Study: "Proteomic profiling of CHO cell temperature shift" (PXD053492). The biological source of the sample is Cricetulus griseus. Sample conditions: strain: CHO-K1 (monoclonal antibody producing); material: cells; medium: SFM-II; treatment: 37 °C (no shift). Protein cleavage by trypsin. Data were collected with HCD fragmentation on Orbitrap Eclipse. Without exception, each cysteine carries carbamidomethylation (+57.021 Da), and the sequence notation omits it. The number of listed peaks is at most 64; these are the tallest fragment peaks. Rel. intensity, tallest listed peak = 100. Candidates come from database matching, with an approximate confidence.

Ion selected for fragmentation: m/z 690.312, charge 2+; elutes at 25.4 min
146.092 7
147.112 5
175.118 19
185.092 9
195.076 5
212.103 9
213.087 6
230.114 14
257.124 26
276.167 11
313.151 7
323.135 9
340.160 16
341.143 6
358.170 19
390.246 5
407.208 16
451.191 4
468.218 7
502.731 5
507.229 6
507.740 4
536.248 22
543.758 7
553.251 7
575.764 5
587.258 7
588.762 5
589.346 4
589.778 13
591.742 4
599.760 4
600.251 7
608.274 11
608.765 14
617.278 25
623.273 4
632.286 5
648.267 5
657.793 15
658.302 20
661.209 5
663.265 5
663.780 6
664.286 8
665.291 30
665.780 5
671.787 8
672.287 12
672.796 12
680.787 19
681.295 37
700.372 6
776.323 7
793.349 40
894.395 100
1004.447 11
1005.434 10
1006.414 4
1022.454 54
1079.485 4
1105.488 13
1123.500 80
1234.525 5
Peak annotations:
- 175.118: y_1 +R
- 276.167: y_2 +T
- 407.208: y_3 +M
- 536.248: y_4 +E
- 665.291: y_5 +E
- 793.349: y_6 +Q
- 894.395: y_7 +T
- 1022.454: y_8 +Q
- 1123.500: y_9 +T
- 257.124: b_3 +GAQ
- 358.170: b_4 +T
- 648.267: y_5-NH3
- 776.323: y_6-NH3
- 1004.447: y_8-H2O
- 1005.434: y_8-NH3
- 502.731: y_8-H2O++
- 1105.488: y_9-H2O
- 553.251: y_9-H2O++
- 1234.525: y_10-NH3
- 617.278: y_10-H2O++
- 340.160: b_4-H2O
- 341.143: b_4-NH3
- 468.218: b_5-H2O
- 212.103: QT-H2O internal
- 230.114: QT internal
Candidate sequences:
* GAQTQTQEEMTR | near certain, 99%
PTMs: none
Molecular formula: C53H90N18O23S
Matched intensity: 63%
Backbone bonds with an ion: 9 of 11
Observed mass: 1378.609 Da